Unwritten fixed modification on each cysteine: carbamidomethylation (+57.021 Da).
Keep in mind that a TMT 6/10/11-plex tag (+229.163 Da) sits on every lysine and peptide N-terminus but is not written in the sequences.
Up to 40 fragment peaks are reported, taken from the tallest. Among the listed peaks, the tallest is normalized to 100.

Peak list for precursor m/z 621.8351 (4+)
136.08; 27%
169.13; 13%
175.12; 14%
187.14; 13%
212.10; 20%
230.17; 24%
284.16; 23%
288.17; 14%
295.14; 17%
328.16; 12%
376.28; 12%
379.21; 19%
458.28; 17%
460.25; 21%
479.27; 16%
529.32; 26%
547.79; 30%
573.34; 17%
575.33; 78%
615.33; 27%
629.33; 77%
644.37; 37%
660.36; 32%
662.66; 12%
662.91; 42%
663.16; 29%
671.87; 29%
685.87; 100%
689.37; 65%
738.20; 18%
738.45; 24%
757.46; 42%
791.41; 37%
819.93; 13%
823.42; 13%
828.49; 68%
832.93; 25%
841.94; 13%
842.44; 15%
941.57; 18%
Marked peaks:
immonium Y	136.08
y1	175.12
internal-PN	212.10
intact tag	230.17
y5(2+)	288.17
y3	379.21
b6(2+)	479.27
b7(2+)	547.79
y5	575.33
b8(2+)	629.33
b9(2+)	685.87
y6	689.37
b11(2+)	791.41
b12-H2O(2+)	832.93
b12(2+)	841.94
b12(2+) M+1	842.44
Plausible peptides:
  VIEDRDHYIPNTLNPVFGR, 0.98
Modified residues: only the fixed ones
Precursor error: -0.4 ppm
Intensity explained: 50%
Bond coverage: 10 of 18
Protein: Myoferlin (MYOF, Q9NZM1)
Position in protein: 1586-1604
Species: Homo sapiens
Precursor neutral mass: 2483.311 Da

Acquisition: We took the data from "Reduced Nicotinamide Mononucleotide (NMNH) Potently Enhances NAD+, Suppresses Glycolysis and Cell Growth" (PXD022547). Source species: Homo sapiens. Experimental condition: material: cultured cells. The protein sample was treated with trypsin for digestion. Setup: Orbitrap Fusion Lumos, HCD.